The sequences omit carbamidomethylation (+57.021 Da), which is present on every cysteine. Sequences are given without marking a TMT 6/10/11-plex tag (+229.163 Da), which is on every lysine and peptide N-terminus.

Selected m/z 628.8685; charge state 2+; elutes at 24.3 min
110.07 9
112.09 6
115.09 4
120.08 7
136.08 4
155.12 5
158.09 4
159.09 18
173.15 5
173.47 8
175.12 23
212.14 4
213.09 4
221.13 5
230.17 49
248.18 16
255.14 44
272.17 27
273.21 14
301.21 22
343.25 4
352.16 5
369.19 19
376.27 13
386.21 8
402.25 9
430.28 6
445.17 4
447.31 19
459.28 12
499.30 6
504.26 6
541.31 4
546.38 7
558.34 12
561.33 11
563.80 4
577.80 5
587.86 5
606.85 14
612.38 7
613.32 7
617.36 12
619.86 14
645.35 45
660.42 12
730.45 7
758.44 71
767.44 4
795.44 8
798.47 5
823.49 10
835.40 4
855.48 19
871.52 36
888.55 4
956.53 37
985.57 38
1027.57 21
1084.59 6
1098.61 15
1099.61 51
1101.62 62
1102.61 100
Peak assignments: 175.12 y1 +R, 272.17 y2 +P, 386.21 y3 +N, 499.30 y4 +I, 612.38 y5 +L, 798.47 y6 +W, 855.48 y7 +G, 956.53 y8 +T, 301.21 b1 +A, 402.25 b2 +T, 459.28 b3 +G, 645.35 b4 +W, 758.44 b5 +L, 871.52 b6 +I, 985.57 b7 +N, 158.09 y1-NH3, 255.14 y2-NH3, 369.19 y3-NH3, 273.21 a1, 617.36 a4, 730.45 a5, 619.86 p-H2O^2, 112.09 imm(R-NH3), 159.09 imm(W), 230.17 intact tag
Suggested sequence: ATGWLINPR
ID confidence: 0.99
Lower-ranked matches: none in contention
Modifications: only the fixed ones; Molecular formula: C55[13C]4H94N15[15N]O14; Calculated mass: 1255.7240 Da; Precursor error: -1.2 ppm; Intensity explained: 53%; Backbone bonds with an ion: 8 of 8; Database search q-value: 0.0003; Source protein: methionine--tRNA ligase (CTHT_0026690, G0S6M0); Position in protein: 193-201; Taxon: Chaetomium thermophilum; Measured neutral mass: 1255.722 Da

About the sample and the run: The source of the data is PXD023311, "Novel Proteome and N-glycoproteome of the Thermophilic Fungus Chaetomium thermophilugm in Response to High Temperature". The sample was sourced from Thermochaetoides thermophila. Conditions of this sample: strain: CGMCC 3.17990; material: mycelium; medium: CCM medium; time: 3 days growth; temperature: 30, 50 and 55 °C mixed in one TMT set; fraction: 17. Digest: trypsin. Note that the data were acquired on Q Exactive Plus with HCD fragmentation.